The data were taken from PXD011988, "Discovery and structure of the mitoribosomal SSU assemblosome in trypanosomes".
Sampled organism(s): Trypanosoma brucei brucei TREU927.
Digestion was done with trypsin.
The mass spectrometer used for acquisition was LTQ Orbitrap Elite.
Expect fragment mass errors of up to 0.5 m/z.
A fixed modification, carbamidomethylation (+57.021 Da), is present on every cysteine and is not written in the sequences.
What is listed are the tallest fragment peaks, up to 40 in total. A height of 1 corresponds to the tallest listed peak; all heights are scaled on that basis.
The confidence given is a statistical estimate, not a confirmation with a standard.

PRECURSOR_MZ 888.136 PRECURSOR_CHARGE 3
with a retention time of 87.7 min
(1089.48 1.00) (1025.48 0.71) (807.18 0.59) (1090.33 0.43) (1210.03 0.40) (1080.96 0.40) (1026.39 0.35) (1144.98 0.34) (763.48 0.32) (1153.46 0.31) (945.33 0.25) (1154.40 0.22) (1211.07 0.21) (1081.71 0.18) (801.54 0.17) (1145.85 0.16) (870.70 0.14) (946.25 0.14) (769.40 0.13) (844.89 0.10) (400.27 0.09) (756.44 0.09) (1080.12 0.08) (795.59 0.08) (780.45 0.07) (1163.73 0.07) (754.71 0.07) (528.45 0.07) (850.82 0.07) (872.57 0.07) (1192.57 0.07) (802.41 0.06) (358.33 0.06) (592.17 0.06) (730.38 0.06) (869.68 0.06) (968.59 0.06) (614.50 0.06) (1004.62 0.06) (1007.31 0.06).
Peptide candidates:
1) LMLQQCDSEVIYTVLDLIKPQR (firm)
Monoisotopic mass: 2661.3870 Da
Matched intensity: 51%
Bonds covered: 10 of 21
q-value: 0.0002
From protein: Uncharacterized protein (25N14.160, Q586K1)
Protein's organism: Trypanosoma brucei
Order not shown by the fragments: L1-M2, D7-V10, I11-L15, P20-R22
Interpreted peaks: 358.33 b3, 400.27 y3, 528.45 y4, 614.50 b5, 730.38 y12++, 754.71 y6, 756.44 b6-H2O, 769.40 y19+++, 807.18 y20+++, 869.68 y7, 945.33 y16++, 1025.48 y17++, 1080.12 y18-H2O++, 1089.48 y18++, 1153.46 y19++, 1210.03 y20++